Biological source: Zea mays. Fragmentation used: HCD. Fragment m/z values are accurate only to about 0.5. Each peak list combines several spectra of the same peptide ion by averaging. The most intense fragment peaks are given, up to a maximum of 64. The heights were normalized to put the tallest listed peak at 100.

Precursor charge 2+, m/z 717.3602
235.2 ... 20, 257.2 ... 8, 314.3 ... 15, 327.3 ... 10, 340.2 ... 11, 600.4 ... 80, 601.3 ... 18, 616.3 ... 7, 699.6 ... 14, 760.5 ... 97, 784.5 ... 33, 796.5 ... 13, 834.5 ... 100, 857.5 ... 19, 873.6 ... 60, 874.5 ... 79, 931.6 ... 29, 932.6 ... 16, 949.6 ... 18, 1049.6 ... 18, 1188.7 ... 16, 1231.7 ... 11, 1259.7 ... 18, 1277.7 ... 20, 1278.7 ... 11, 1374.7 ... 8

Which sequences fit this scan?
RNDVDAIFEQAR [very high, 99%]

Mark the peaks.
y7 = 834.5, y8 = 949.6, y11 = 1277.7, b5 = 600.4, b7 = 784.5, b8 = 931.6, b10 = 1188.7, b11 = 1259.7, b6-H2O^2 = 327.3, a11 = 1231.7, b5 M+1 = 601.3, b8 M+1 = 932.6, y11 M+1 = 1278.7

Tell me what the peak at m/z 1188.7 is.
m/z 1188.7, ion b10, the first 10 residues (RNDVDAIFEQ), charge 1+.